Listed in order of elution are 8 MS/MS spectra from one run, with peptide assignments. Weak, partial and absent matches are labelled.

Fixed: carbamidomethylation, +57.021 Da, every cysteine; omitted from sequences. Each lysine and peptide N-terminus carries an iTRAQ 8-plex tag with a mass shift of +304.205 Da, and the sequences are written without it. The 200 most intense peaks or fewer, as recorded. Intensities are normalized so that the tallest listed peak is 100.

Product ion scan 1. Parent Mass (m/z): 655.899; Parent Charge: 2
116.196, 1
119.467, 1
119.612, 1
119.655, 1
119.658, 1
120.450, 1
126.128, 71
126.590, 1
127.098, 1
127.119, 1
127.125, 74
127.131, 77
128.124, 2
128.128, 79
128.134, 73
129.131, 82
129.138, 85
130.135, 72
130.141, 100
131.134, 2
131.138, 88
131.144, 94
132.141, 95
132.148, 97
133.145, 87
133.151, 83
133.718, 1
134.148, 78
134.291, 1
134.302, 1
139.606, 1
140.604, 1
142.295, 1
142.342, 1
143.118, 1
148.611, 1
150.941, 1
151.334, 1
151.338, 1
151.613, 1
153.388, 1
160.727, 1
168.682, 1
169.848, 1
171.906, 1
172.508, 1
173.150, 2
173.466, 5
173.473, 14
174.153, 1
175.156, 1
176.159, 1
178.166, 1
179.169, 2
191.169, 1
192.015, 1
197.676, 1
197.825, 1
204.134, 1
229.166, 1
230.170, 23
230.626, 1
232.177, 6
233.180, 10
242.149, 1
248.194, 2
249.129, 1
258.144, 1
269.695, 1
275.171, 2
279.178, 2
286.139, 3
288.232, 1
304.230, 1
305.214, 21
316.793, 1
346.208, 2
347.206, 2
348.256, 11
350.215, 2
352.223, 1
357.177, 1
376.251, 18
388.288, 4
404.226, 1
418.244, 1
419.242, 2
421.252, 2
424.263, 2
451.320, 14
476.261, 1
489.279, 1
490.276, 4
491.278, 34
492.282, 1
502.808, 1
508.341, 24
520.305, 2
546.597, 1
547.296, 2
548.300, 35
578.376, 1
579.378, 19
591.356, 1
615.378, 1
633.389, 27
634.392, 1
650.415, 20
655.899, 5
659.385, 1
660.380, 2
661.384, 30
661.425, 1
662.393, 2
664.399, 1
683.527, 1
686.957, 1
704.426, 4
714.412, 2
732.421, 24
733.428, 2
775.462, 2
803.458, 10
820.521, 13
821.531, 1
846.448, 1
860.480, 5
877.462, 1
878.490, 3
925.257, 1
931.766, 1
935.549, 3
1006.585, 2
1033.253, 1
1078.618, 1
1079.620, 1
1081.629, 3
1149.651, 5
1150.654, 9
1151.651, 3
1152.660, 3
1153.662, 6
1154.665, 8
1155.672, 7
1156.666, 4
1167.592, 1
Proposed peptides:
  ADGIAAGK 0.99
Modified residues: only the fixed ones
Molecular formula: C43[13C]14H99N15[15N]2O17
Monoisotopic mass: 1309.7815 Da
Backbone bonds with an ion: 7 of 7
Assigned peaks:
451.320 y1
508.341 y2
579.378 y3
650.415 y4
820.521 y6
935.549 y7
376.251 b1
491.278 b2
548.300 b3
661.384 b4
732.421 b5
803.458 b6
860.480 b7
633.389 y4-17
714.412 b5-18
348.256 a1
520.305 a3
704.426 a5
775.462 a6
655.899 prec(2+)
242.149 GIA internal
286.139 DGI internal
357.177 DGIA internal
305.214 intact tag
492.282 b2 iso1
634.392 y4-17 iso1
662.393 b4 iso1
733.428 b5 iso1
821.531 y6 iso1

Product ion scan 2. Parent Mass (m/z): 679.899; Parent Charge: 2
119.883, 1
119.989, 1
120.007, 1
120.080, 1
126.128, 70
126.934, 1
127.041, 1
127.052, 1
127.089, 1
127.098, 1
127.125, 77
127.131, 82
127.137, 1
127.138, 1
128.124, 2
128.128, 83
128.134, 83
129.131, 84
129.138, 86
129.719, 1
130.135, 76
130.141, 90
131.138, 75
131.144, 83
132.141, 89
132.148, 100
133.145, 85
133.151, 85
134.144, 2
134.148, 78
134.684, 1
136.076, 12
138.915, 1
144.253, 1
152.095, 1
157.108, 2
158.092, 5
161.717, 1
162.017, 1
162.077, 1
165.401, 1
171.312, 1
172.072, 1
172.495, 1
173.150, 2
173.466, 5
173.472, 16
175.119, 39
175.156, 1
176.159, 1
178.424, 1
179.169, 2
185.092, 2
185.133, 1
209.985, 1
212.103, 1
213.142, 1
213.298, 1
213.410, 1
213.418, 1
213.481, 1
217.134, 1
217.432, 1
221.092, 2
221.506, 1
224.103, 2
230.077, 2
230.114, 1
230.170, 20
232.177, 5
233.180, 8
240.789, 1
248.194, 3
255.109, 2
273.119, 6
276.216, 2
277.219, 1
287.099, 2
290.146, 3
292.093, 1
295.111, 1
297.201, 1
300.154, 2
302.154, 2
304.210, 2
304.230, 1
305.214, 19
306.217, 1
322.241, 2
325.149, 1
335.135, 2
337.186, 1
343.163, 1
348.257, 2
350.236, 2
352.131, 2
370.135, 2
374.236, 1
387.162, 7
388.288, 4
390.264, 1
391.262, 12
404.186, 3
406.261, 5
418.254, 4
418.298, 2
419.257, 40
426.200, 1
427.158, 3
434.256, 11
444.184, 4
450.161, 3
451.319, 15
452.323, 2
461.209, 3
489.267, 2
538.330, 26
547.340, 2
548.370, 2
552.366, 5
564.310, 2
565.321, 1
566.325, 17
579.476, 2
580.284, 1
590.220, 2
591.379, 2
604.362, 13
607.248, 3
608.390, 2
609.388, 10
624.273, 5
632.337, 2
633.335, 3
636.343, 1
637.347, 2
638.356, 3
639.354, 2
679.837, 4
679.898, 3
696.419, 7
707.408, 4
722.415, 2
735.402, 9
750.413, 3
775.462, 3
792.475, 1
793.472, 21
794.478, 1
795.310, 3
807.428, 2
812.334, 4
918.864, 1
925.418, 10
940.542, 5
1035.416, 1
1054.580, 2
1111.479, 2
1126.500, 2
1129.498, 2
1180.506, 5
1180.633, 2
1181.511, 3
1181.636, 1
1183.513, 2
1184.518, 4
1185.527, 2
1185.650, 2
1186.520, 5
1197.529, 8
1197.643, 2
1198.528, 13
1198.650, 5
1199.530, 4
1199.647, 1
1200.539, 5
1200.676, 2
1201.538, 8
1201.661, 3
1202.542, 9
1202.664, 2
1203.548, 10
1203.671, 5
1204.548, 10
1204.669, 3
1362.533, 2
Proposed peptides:
  NFPSGTK 0.90
Modified residues: only the fixed ones
Molecular formula: C47[13C]14H99N15[15N]2O17
Monoisotopic mass: 1357.7815 Da
Backbone bonds with an ion: 6 of 6
Assigned peaks:
451.319 y1
552.366 y2
609.388 y3
696.419 y4
793.472 y5
940.542 y6
419.257 b1
566.325 b2
750.413 b4
807.428 b5
591.379 y3-18
775.462 y5-18
391.262 a1
538.330 a2
722.415 a4
679.898 prec(2+)
305.214 intact tag
306.217 intact tag iso1
452.323 y1 iso1
794.478 y5 iso1

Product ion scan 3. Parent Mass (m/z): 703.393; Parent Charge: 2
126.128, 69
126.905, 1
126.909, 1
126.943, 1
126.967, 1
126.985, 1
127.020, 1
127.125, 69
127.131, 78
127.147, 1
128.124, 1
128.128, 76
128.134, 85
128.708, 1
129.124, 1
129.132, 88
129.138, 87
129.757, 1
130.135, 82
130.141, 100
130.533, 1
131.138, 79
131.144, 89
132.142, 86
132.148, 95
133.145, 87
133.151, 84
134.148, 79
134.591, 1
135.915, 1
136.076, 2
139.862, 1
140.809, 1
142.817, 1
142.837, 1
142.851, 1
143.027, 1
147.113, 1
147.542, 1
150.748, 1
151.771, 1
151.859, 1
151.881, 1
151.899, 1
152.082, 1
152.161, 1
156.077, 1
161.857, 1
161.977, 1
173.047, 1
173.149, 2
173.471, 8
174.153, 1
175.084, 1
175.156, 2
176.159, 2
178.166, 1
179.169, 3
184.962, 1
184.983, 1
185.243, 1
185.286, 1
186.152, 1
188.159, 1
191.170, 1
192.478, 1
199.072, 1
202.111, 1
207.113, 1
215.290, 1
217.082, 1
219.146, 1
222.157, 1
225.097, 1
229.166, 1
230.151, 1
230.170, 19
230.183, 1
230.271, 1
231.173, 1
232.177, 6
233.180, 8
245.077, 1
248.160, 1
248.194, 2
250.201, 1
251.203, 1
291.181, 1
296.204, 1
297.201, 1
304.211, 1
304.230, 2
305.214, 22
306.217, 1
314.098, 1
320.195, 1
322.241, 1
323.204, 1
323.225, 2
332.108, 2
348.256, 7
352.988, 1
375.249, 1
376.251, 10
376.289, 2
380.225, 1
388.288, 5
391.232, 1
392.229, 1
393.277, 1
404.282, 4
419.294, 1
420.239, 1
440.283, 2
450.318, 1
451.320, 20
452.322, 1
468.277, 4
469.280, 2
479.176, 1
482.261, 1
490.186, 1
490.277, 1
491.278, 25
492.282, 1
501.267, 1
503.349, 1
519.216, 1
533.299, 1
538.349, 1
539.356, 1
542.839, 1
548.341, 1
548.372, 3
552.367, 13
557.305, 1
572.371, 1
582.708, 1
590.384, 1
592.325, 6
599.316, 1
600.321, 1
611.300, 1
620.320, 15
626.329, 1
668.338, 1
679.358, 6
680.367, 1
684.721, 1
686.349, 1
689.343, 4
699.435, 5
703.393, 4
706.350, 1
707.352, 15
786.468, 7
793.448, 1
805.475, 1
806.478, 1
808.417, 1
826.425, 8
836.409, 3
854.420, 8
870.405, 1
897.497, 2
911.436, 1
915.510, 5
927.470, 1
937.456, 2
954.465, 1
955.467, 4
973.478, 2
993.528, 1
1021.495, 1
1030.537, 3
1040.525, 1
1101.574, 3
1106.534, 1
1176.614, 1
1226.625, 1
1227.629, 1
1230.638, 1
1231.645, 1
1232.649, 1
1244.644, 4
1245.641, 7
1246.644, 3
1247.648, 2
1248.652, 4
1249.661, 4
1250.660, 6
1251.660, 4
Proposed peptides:
  ADESFTK 0.90
Modified residues: only the fixed ones
Molecular formula: C48[13C]14H100N14[15N]2O20
Monoisotopic mass: 1404.7710 Da
Backbone bonds with an ion: 6 of 6
Assigned peaks:
451.320 y1
552.367 y2
699.435 y3
786.468 y4
915.510 y5
1030.537 y6
376.251 b1
491.278 b2
620.320 b3
707.352 b4
854.420 b5
955.467 b6
897.497 y5-18
689.343 b4-18
836.409 b5-18
937.456 b6-18
348.256 a1
592.325 a3
679.358 a4
826.425 a5
927.470 a6
703.393 prec(2+)
305.214 intact tag
306.217 intact tag iso1
452.322 y1 iso1
492.282 b2 iso1
680.367 a4 iso1

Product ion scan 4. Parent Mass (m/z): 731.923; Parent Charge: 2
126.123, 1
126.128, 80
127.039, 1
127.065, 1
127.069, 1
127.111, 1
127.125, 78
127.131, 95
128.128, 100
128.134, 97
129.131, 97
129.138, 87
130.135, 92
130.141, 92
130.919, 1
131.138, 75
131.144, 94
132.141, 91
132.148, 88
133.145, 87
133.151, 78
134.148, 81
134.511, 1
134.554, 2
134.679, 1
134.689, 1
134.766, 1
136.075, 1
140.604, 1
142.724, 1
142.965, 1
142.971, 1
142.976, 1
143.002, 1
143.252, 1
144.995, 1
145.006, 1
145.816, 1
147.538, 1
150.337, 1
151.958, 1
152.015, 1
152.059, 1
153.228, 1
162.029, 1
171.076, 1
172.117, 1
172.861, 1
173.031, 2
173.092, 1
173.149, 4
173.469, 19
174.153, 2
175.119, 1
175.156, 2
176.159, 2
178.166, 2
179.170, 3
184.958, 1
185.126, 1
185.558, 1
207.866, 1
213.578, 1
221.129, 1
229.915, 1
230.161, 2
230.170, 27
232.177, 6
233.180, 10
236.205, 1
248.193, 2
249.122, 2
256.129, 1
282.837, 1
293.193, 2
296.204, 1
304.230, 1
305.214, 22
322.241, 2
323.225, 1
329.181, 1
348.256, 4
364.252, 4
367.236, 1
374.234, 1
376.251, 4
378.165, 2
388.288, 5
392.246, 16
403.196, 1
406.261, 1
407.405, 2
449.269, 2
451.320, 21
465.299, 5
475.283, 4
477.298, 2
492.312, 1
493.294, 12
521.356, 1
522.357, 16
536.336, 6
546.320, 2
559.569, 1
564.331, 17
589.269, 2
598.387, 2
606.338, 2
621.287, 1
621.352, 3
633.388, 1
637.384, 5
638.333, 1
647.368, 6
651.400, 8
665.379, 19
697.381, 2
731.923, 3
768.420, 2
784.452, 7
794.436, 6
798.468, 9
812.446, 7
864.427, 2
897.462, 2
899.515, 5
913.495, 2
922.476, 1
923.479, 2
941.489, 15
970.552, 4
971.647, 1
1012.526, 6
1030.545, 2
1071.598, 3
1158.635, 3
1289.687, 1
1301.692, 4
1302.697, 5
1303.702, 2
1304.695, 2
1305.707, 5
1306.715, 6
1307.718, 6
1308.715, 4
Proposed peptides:
  STATFEAK 0.99
Modified residues: only the fixed ones
Molecular formula: C51[13C]14H107N15[15N]2O20
Monoisotopic mass: 1461.8289 Da
Backbone bonds with an ion: 7 of 7
Assigned peaks:
451.320 y1
522.357 y2
651.400 y3
798.468 y4
899.515 y5
970.552 y6
1071.598 y7
392.246 b1
493.294 b2
564.331 b3
665.379 b4
812.446 b5
941.489 b6
1012.526 b7
633.388 y3-18
475.283 b2-18
546.320 b3-18
647.368 b4-18
794.436 b5-18
923.479 b6-18
364.252 a1
465.299 a2
536.336 a3
637.384 a4
784.452 a5
913.495 a6
731.923 prec(2+)
305.214 intact tag

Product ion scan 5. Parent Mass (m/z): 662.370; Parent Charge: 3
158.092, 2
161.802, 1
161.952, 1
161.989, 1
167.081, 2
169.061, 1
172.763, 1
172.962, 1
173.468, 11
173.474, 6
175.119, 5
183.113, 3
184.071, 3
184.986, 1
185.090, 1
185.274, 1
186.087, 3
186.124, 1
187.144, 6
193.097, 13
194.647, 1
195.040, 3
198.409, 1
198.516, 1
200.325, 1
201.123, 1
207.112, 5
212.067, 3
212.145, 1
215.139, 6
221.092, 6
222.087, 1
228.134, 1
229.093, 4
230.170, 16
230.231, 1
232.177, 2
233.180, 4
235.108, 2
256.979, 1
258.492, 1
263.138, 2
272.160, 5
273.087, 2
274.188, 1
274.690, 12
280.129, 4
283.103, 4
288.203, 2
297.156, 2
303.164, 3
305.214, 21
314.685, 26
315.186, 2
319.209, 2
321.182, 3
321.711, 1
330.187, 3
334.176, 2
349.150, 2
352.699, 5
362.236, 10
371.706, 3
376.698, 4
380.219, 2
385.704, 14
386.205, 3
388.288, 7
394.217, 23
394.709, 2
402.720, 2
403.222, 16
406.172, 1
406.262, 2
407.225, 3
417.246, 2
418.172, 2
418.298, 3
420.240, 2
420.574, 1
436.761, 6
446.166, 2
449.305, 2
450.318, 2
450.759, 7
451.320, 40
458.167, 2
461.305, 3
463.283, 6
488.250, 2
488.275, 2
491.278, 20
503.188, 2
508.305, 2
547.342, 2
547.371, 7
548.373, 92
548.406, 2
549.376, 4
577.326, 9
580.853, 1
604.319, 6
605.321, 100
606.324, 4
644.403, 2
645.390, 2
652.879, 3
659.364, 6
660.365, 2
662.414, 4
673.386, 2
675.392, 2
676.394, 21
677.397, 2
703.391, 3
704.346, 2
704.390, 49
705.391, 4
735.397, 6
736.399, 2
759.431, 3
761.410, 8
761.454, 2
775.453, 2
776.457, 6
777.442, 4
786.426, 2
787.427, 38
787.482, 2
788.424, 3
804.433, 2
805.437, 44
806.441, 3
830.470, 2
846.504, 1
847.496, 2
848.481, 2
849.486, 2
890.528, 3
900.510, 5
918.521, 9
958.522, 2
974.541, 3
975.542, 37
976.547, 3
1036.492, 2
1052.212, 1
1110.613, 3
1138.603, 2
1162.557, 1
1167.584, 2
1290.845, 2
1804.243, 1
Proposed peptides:
  GENVTLGYANNPK 0.99
Modified residues: only the fixed ones
Molecular formula: C73[13C]14H141N23[15N]2O27
Monoisotopic mass: 1984.0839 Da
Backbone bonds with an ion: 11 of 12
Assigned peaks:
451.320 y1
548.373 y2
274.690 y2(2+)
776.457 y4
847.496 y5
362.236 b1
491.278 b2
605.321 b3
704.390 b4
805.437 b5
918.521 b6
975.542 b7
1138.603 b8
644.403 y3-18
645.390 y3-17
759.431 y4-17
380.219 y4-17(2+)
830.470 y5-17
787.427 b5-18
900.510 b6-18
958.522 b7-17
463.283 a2
577.326 a3
676.394 a4
777.442 a5
890.528 a6
1110.613 a8
158.092 AN-28 internal
183.113 VT-18 internal
186.087 AN internal
187.144 TL-28 internal
193.097 GY-28 internal
201.123 VT internal
207.112 YA-28 internal
215.139 TL internal
221.092 GY internal
229.093 NN internal
235.108 YA internal
272.160 TLG internal
334.176 LGY internal
349.150 YAN internal
406.172 GYAN internal
305.214 intact tag
549.376 y2 iso1
606.324 b3 iso1
677.397 a4 iso1
705.391 b4 iso1
788.424 b5-18 iso1
806.441 b5 iso1
976.547 b7 iso1

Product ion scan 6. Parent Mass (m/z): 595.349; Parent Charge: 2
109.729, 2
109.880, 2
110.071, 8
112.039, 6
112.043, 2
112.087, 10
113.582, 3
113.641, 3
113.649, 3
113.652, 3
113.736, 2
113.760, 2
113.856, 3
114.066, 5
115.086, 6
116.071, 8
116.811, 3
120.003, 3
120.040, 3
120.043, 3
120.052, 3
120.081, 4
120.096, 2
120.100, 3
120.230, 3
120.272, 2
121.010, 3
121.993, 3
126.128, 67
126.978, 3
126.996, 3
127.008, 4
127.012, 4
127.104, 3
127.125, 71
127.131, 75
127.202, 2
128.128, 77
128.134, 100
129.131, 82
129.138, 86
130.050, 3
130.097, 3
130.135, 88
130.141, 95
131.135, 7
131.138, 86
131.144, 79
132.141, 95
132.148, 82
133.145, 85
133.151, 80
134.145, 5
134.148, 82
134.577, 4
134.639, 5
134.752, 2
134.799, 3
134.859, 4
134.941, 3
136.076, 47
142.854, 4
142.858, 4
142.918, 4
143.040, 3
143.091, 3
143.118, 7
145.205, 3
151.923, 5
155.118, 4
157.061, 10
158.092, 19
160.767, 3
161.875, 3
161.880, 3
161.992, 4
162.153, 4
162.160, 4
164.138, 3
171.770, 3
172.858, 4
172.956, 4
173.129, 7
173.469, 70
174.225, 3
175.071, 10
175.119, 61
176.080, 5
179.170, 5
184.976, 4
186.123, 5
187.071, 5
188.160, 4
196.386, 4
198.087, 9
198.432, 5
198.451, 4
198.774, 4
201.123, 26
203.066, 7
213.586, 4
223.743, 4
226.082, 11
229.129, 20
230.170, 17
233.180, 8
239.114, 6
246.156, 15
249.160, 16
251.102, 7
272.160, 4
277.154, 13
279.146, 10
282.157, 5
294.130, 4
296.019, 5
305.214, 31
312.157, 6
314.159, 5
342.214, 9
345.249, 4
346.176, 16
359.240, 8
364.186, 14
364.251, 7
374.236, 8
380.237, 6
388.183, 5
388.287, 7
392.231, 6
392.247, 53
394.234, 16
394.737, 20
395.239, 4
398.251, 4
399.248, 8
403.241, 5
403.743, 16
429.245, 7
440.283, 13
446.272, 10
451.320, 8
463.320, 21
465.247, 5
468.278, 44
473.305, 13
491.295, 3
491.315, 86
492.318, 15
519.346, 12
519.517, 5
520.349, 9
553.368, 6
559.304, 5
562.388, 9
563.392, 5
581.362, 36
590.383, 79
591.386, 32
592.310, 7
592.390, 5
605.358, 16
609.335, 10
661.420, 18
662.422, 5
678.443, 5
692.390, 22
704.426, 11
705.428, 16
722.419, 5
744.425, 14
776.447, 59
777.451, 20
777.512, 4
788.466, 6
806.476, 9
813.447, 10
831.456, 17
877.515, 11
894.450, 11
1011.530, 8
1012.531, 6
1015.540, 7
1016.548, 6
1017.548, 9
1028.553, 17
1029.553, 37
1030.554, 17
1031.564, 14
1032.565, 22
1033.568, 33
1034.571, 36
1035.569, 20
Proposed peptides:
  YIYSLAR 0.99
Modified residues: only the fixed ones
Molecular formula: C49[13C]7H88N13[15N]O14
Monoisotopic mass: 1188.6810 Da
Backbone bonds with an ion: 6 of 6
Assigned peaks:
175.119 y1
246.156 y2
359.240 y3
446.272 y4
609.335 y5
722.419 y6
468.278 b1
581.362 b2
744.425 b3
831.456 b4
158.092 y1-17
229.129 y2-17
342.214 y3-17
429.245 y4-17
592.310 y5-17
813.447 b4-18
440.283 a1
553.368 a2
112.087 Imm-R-17
136.076 Imm-Y
305.214 intact tag

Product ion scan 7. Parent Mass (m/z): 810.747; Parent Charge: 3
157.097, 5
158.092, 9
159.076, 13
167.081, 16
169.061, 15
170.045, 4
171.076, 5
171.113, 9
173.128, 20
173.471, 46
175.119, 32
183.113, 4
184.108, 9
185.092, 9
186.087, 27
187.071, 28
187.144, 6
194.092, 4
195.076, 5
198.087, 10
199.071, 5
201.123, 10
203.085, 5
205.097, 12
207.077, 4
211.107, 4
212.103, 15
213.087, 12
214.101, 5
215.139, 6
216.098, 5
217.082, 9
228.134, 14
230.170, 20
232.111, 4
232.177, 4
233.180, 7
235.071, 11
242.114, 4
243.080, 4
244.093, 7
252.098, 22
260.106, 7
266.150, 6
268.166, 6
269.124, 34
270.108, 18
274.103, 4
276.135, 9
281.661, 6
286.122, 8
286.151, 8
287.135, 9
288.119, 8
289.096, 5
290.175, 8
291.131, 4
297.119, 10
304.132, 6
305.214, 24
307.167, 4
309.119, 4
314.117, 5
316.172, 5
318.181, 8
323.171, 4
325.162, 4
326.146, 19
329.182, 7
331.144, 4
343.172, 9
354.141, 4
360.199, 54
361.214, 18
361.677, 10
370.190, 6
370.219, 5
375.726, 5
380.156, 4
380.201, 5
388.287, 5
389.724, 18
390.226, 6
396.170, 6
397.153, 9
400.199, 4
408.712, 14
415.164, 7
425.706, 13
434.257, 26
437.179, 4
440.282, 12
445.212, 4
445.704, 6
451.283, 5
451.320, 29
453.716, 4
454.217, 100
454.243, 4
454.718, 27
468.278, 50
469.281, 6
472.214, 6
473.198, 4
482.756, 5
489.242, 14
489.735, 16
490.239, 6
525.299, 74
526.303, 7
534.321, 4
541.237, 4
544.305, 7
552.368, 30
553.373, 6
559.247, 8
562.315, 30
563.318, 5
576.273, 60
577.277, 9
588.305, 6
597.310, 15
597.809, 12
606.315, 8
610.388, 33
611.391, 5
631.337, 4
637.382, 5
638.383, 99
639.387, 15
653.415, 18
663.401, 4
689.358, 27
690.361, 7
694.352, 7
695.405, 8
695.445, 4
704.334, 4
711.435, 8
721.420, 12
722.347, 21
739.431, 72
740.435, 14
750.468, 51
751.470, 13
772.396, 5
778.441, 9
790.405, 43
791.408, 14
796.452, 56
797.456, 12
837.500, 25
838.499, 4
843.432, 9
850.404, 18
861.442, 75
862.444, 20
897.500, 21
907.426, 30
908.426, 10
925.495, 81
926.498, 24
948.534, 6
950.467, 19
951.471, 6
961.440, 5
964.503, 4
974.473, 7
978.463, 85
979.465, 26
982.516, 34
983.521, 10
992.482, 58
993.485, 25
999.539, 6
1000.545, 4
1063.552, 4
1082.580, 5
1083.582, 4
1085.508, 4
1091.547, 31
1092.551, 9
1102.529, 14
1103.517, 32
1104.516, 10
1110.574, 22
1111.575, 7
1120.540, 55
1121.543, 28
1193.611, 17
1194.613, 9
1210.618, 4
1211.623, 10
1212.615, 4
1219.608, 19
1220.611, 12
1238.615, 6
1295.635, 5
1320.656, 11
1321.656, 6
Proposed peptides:
  YGLTGEGQTVQMATLSEGQR 0.99
Modified residues: only the fixed ones
Molecular formula: C95[13C]7H168N29[15N]O36S
Monoisotopic mass: 2429.2163 Da
Backbone bonds with an ion: 18 of 19
Assigned peaks:
175.119 y1
360.199 y3
489.242 y4
576.273 y5
689.358 y6
790.405 y7
861.442 y8
992.482 y9
1120.540 y10
1219.608 y11
1320.656 y12
468.278 b1
525.299 b2
638.383 b3
739.431 b4
796.452 b5
925.495 b6
982.516 b7
1110.574 b8
1211.623 b9
158.092 y1-17
286.151 y2-17
343.172 y3-17
472.214 y4-17
559.247 y5-17
772.396 y7-18
843.432 y8-18
974.473 y9-18
1102.529 y10-18
1103.517 y10-17
721.420 b4-18
778.441 b5-18
964.503 b7-18
1193.611 b9-18
440.282 a1
610.388 a3
711.435 a4
897.500 a6
1082.580 a8
159.076 TG internal
169.061 GE-18 internal
171.113 GL internal
173.128 TV-28 internal
183.113 TV-18 internal
186.087 GQ internal
187.071 GE internal
187.144 LT-28 internal
199.071 SE-18 internal
201.123 TV internal
203.085 MA internal
215.139 LT internal
217.082 SE internal
228.134 VQ internal
232.111 QM-28 internal
244.093 GEG internal
260.106 QM internal
269.124 GQT-18 internal
270.108 TGE-18 internal
274.103 SEG internal
286.122 MAT-18 internal
287.135 GQT internal
288.119 TGE internal
304.132 MAT internal
329.182 QTV internal
331.144 QMA internal
305.214 intact tag
469.281 b1 iso1
490.239 y4 iso1
526.303 b2 iso1
577.277 y5 iso1
611.391 a3 iso1
639.387 b3 iso1
690.361 y6 iso1
740.435 b4 iso1
791.408 y7 iso1
797.456 b5 iso1
862.444 y8 iso1
926.498 b6 iso1
983.521 b7 iso1
993.485 y9 iso1
1083.582 a8 iso1
1104.516 y10-17 iso1
1111.575 b8 iso1
1121.543 y10 iso1
1194.613 b9-18 iso1
1212.615 b9 iso1
1220.611 y11 iso1
1321.656 y12 iso1
Likely co-fragmented peptide: EQCQGALFGAVQSPTTK, 3+, precursor 810.77. Ions: y1 451.320, y2 552.368, b2 562.315, y3 653.415, b3 722.347, y4 750.468, y5 837.500, b4 850.404, b5 907.426, b6 978.463, b7 1091.547, b8 1238.615, b9 1295.635

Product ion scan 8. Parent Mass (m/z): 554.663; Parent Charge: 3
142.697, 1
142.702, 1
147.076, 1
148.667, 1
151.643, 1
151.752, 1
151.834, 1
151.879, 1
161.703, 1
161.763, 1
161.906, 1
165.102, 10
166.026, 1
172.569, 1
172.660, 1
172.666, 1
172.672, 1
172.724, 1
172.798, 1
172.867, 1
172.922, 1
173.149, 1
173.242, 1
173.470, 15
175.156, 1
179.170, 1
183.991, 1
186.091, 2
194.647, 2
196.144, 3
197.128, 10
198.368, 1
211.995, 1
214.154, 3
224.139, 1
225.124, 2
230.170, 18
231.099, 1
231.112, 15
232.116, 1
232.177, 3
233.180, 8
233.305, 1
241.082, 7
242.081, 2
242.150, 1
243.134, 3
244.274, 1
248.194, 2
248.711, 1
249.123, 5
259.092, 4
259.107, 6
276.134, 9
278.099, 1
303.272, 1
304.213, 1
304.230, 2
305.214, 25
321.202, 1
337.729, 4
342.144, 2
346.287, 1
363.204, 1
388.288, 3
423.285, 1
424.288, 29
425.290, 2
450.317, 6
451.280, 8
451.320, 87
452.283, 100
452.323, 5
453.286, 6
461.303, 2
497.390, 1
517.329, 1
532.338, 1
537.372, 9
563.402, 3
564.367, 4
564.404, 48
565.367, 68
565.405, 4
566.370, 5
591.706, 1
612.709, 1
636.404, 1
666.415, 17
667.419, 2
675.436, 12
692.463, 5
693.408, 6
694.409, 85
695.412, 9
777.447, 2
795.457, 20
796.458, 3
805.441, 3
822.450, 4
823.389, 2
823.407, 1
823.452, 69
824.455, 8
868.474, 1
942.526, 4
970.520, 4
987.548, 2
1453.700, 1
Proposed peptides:
  FLEEFQLK 0.65
  FIEEFQIK 0.35
Leucine and isoleucine cannot be told apart here.
Assigned peaks under the best match:
451.320 y1
564.404 y2
692.463 y3
452.283 b1
565.367 b2
694.409 b3
823.452 b4
970.520 b5
675.436 y3-17
805.441 b4-18
424.288 a1
537.372 a2
666.415 a3
795.457 a4
942.526 a5
214.154 QL-28 internal
225.124 LE-18 internal
231.099 EE-28 internal
241.082 EE-18 internal
242.150 QL internal
243.134 LE internal
259.092 EE internal
276.134 FQ internal
305.214 intact tag
242.081 EE-18 internal iso1
425.290 a1 iso1
452.323 y1 iso1
453.286 b1 iso1
565.405 y2 iso1
566.370 b2 iso1
667.419 a3 iso1
695.412 b3 iso1
796.458 a4 iso1
824.455 b4 iso1

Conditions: The biological material was derived from Saccharomyces cerevisiae. Yeast digests labelled with TMTpro following the SL-TMT protocol; analysed on Orbitrap Fusion/Fusion Lumos by real-time search SPS-MS3 or high-resolution MS2. Digestion: trypsin. Fragmentation method: HCD.